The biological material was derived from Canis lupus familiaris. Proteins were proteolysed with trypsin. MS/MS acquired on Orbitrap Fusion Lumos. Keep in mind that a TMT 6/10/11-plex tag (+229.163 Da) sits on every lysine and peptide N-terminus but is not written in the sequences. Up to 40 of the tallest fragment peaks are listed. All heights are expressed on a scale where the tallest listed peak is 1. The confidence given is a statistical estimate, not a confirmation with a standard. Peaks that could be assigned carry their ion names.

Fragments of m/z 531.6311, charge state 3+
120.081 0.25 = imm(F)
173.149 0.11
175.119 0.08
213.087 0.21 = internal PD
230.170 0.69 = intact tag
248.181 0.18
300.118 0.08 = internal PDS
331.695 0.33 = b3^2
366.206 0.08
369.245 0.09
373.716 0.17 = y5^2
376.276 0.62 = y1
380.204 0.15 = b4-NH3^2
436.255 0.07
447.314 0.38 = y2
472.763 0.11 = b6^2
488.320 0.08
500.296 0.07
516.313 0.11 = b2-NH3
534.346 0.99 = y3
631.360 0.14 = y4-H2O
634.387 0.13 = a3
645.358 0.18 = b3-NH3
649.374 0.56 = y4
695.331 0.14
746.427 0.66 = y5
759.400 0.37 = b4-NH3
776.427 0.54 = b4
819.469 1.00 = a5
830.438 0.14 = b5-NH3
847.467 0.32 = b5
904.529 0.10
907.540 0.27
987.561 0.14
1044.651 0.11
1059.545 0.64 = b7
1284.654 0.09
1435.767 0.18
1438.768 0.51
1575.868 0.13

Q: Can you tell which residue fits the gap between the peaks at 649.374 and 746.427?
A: The observed gap, 97.053, agrees with the residue mass of proline (P), 97.053.

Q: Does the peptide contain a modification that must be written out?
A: None.

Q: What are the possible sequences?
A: RFENAPDSAK
Est. probability: 0.99
Close rivals: nothing close

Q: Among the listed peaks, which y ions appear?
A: y1, y2, y3, y4 and y5.

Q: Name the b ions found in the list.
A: b3, b4, b5, b6 and b7.